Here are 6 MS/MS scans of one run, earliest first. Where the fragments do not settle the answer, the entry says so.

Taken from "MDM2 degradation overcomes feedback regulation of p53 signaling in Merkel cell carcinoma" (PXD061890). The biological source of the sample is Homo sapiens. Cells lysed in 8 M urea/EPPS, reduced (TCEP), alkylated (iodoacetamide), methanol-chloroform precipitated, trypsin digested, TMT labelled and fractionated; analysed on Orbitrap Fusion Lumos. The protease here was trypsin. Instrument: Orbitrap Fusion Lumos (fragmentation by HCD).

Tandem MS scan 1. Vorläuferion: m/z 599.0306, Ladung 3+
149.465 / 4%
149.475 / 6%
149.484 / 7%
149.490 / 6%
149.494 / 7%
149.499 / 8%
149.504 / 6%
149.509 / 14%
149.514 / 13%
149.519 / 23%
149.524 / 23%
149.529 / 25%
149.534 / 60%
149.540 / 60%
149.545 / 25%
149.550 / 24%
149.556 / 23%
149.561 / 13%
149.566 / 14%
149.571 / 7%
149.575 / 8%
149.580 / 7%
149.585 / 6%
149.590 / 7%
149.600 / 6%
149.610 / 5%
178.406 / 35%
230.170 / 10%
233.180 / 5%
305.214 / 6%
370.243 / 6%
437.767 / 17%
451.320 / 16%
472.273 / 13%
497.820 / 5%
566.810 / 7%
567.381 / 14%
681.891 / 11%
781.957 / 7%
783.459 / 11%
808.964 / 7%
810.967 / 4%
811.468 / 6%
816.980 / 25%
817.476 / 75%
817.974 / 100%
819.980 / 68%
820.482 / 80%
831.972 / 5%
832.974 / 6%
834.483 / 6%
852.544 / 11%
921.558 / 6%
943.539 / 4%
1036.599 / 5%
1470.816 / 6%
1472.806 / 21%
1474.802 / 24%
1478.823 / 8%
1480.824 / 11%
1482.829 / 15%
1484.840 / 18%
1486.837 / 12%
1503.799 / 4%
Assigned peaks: none
First choice: not identified

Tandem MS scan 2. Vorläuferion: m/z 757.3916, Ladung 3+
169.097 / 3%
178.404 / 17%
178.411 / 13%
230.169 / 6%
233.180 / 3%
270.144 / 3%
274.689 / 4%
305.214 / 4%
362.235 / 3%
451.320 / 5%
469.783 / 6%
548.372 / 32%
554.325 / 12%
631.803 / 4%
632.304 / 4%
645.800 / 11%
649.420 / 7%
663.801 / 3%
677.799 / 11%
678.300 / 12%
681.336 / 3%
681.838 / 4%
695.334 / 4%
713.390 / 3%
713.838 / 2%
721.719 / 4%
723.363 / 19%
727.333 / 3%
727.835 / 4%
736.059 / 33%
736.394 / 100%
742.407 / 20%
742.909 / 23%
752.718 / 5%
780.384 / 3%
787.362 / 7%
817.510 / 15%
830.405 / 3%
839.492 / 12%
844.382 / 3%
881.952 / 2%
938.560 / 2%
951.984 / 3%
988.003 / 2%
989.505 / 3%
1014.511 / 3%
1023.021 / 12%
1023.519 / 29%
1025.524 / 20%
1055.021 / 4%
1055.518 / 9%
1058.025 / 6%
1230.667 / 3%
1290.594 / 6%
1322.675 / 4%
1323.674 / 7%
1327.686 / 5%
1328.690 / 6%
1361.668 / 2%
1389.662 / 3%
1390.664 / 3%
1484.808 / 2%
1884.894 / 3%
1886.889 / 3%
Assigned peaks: none
First choice: not identified

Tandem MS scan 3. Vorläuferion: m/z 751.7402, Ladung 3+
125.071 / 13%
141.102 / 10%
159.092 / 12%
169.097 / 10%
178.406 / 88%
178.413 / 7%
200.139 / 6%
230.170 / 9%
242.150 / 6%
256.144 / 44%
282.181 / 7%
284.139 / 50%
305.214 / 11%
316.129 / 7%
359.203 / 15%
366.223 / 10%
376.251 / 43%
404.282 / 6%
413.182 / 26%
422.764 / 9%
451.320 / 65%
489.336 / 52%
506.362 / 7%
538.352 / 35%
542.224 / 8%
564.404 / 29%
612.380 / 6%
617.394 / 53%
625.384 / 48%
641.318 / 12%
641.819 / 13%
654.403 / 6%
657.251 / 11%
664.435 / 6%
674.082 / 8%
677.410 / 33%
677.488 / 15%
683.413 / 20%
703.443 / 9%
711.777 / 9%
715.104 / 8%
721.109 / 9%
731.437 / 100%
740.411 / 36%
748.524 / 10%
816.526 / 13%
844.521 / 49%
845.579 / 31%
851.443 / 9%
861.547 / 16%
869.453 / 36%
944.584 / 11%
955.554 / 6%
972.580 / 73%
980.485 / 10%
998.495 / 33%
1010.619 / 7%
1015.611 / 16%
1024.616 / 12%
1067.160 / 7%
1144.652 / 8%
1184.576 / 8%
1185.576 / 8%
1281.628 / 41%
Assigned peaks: y1 +K(tmtpro) (451.320), y2 +S (538.352), y3 +S (625.384), y4 +D (740.411), y5 +E (869.453), y6 +E (998.495), y7 +W (1184.576), y8 +P (1281.628), y8++ (641.318), b1 +(tmtpro)-A (376.251), b2 +L (489.336), b3 +Q (617.394), b4 +N (731.437), b5 +L (844.521), b6 +Q (972.580), y5-H2O (851.443), y6-H2O (980.485), b6-NH3 (955.554), a4 (703.443), a5 (816.526), a6 (944.584), int LQ (242.150), int PW-CO (256.144), int PW (284.139), int WE (316.129), int PWE (413.182), int PWEE (542.224), int PWEED (657.251), immonium W (159.092), cleaved tag (305.214), y8++ iso1 (641.819), y7 iso1 (1185.576)
First choice: (tmtpro)-ALQNLQPWEEDSSK(tmtpro) 99%
Mods: a TMTpro tag on the N-terminus and a TMTpro tag on K14
Taxon: Homo sapiens
Peptide ends: one end was not made by the enzyme

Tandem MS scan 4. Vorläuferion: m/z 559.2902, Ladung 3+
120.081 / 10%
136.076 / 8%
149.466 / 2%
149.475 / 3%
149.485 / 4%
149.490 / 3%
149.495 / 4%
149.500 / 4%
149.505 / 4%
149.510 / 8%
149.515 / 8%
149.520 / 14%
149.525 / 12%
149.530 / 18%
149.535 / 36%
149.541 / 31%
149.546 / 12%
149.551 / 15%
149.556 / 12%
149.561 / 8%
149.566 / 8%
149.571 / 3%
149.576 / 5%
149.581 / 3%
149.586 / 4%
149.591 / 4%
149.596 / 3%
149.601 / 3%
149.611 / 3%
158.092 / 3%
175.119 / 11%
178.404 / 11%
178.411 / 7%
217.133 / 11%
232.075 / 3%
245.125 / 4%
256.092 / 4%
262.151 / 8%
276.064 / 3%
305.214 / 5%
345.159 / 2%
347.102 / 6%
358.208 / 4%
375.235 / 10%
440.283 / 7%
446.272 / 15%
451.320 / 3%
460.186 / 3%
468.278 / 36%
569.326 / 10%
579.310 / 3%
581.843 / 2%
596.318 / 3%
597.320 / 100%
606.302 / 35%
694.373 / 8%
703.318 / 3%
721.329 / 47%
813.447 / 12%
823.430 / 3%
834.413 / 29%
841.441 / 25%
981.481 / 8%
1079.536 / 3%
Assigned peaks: y1 +R (175.119), y2 +S (262.151), y3 +L (375.235), y4 +A (446.272), y5 +C(cam) (606.302), y6 +D (721.329), y7 +L (834.413), y8 +F (981.481), b1 +(tmtpro)-Y (468.278), b2 +E (597.320), b3 +P (694.373), b4 +F (841.441), y1-NH3 (158.092), y2-NH3 (245.125), y3-NH3 (358.208), y6-H2O (703.318), b2-H2O (579.310), b4-H2O (823.430), a1 (440.283), a2 (569.326), a4 (813.447), int C(cam)A (232.075), int DC(cam) (276.064), int C(cam)AL (345.159), int DC(cam)A (347.102), int LDC(cam)A (460.186), immonium F (120.081), immonium Y (136.076), cleaved tag (305.214)
First choice: (tmtpro)-YEPFLDC(cam)ALSR at M+1 99%
Mods: a TMTpro tag on the N-terminus and carbamidomethylation on C7
Taxon: Homo sapiens

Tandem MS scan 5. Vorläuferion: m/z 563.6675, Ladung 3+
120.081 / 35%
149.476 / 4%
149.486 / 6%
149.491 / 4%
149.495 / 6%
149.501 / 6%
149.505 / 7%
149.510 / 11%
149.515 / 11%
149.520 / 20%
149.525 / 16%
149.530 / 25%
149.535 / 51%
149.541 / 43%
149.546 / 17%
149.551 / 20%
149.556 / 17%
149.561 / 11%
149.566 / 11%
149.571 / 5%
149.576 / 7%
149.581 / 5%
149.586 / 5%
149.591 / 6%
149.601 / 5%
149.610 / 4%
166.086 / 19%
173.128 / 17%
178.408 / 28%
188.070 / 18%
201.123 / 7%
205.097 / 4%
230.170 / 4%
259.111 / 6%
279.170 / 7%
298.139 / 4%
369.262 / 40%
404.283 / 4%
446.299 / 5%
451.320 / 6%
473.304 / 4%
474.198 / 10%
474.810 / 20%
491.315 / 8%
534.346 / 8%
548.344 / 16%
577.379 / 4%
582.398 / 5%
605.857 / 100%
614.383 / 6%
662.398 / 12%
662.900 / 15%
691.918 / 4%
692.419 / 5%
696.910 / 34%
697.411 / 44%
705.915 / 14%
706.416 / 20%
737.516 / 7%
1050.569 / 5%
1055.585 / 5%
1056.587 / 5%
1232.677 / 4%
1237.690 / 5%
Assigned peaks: y1 +F (166.086), y2 +L (279.170), b1 +(tmtpro)-K(tmtpro) (737.516), b1++ (369.262), b3++ +PG (446.299), b4++ +G (474.810), b5++ +F (548.344), b6++ +D (605.857), b7++ +I (662.398), b8++ +S (705.915), b8-H2O++ (696.910), int PGGFD (474.198), immonium F (120.081), b7++ iso1 (662.900), b8-H2O++ iso1 (697.411), b8++ iso1 (706.416)
First choice: (tmtpro)-K(tmtpro)PGGFDISLF 99%
Mods: a TMTpro tag on the N-terminus and a TMTpro tag on K1
Taxon: Homo sapiens
Peptide ends: one end was not made by the enzyme

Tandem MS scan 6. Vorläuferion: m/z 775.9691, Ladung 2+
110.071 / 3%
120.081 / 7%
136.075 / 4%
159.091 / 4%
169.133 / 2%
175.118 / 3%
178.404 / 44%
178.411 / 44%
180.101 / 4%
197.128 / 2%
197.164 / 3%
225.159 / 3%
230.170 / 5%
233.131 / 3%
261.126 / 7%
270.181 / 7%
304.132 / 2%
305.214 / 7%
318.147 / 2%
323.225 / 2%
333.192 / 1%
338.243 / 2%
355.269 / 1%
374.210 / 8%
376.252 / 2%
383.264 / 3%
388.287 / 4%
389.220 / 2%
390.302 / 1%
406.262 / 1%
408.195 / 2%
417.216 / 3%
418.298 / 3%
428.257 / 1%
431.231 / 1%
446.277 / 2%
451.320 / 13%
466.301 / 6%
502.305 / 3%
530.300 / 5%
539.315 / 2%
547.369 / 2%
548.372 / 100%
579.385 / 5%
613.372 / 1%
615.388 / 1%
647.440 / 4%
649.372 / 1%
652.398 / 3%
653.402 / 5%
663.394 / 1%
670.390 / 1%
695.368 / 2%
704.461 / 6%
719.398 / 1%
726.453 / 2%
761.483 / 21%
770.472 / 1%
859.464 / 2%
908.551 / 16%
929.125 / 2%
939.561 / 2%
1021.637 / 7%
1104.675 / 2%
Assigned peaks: y1 +K(tmtpro) (451.320), y2 +P (548.372), y3 +V (647.440), y4 +G (704.461), y5 +G (761.483), y6 +F (908.551), y7 +L (1021.637), b3 +GVL (270.181), b4 +L (383.264), b5 +M(ox) (530.300), y8-CH4SO (1104.675), b5-CH4SO (466.301), b6-CH4SO (579.385), b7-CH4SO (726.453), b10-CH4SO (939.561), a4 (355.269), a5 (502.305), int VP-CO (169.133), int VP (197.128), int LM(ox)-CO (233.131), int LM(ox) (261.126), int LLM(ox) (374.210), int M(ox)LF (408.195), immonium F (120.081), cleaved tag (305.214)
First choice: GVLLM(ox)LFGGVPK(tmtpro) 99%
Mods: oxidation on M5 and a TMTpro tag on K12
Taxon: Homo sapiens